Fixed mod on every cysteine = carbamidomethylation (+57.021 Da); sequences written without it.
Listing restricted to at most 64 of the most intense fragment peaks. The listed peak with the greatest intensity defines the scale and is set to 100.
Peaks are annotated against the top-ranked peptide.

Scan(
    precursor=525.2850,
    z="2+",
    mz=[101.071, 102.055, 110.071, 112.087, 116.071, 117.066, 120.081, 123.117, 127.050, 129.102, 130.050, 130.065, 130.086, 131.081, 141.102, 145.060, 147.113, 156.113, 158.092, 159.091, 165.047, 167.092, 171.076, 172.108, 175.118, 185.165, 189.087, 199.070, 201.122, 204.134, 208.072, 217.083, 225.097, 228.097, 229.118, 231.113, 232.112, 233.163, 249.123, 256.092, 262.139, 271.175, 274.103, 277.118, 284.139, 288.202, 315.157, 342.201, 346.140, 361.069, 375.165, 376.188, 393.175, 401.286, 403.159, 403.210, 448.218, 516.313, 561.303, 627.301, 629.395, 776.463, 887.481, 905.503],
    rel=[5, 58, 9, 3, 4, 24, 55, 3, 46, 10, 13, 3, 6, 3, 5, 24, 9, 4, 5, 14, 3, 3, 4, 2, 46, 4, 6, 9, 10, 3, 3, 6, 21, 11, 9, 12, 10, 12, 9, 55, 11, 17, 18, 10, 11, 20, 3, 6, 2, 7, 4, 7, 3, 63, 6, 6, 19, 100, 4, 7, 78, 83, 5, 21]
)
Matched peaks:
175.118,y1 +R
288.202,y2 +L
401.286,y3 +I
516.313,y4 +D
629.395,y5 +I
776.463,y6 +F
905.503,y7 +E
145.060,b2 +GS
274.103,b3 +E
158.092,y1-17
271.175,y2-17
127.050,b2-18
256.092,b3-18
403.159,b4-18
117.066,a2
189.087,int. SE-28
199.070,int. SE-18
201.122,int. ID-28
217.083,int. SE
229.118,int. ID
249.123,int. EF-28
277.118,int. EF
342.201,int. IDI
376.188,int. FID
102.055,imm. E
112.087,imm. R-17
120.081,imm. F
Hits: {"GSEFIDILR": "99%"}
PTMs: none; Chemical formula: C47H76N12O15; Monoisotopic mass: 1048.5553 Da; Error: +0.1 ppm; Explained intensity: 75%; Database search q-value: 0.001; Precursor neutral mass: 1048.555 Da

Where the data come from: The sample was digested using trypsin. Acquired on Q Exactive. Fragment peaks have been charge-reduced to 1+ wherever their charge could be determined.